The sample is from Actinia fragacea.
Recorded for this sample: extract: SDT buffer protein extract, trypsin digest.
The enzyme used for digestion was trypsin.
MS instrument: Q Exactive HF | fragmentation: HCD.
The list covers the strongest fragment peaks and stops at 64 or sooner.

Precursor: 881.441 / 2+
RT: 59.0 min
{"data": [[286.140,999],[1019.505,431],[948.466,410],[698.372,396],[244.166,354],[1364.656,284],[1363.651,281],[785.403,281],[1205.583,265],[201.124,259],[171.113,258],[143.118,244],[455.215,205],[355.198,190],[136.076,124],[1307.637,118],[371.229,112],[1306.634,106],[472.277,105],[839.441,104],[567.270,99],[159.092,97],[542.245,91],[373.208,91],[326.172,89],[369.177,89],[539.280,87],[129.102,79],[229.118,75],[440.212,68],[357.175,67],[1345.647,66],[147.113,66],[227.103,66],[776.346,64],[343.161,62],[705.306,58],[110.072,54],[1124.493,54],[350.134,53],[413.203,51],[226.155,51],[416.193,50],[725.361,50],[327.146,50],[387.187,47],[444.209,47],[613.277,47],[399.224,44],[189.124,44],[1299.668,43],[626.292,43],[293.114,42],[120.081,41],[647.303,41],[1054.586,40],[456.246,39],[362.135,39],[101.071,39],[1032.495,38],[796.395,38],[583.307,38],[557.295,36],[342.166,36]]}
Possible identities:
1. AVDIGTWAYSPEVEPK (99%)
Mods: none | Elemental formula: C81H120N18O26 | Theoretical neutral mass: 1760.8621 Da | Intensity explained: 81% | Backbone bonds with an ion: 13 of 15 | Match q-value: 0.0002 | Neutral mass: 1760.867 Da | Residues the ladder does not order: A1-V2, P11-E12
Assigned peaks: 129.102 is y(1)-H2O, 136.076 is imm. Y, 143.118 is a(2), 147.113 is y(1), 159.092 is imm. W, 171.113 is b(2), 201.124 is DI-CO internal, 226.155 is y(2)-H2O, 227.103 is PE internal, 229.118 is DI internal, 244.166 is y(2), 286.140 is b(3), 326.172 is PEV internal, 355.198 is y(3)-H2O, 371.229 is a(4), 373.208 is y(3), 387.187 is DIGT internal, 399.224 is b(4), 413.203 is SPEV internal, 416.193 is GTWA internal, 455.215 is PEVE internal, 456.246 is b(5), 472.277 is y(4), 539.280 is b(6)-H2O, 557.295 is b(6), 583.307 is y(5)-H2O, 698.372 is y(6), 725.361 is b(7)-H2O, 785.403 is y(7), 948.466 is y(8), 1019.505 is y(9), 1205.583 is y(10), 1306.634 is y(11), 1307.637 is y(11) 13C, 1345.647 is y(12)-H2O, 1363.651 is y(12), 1364.656 is y(12) 13C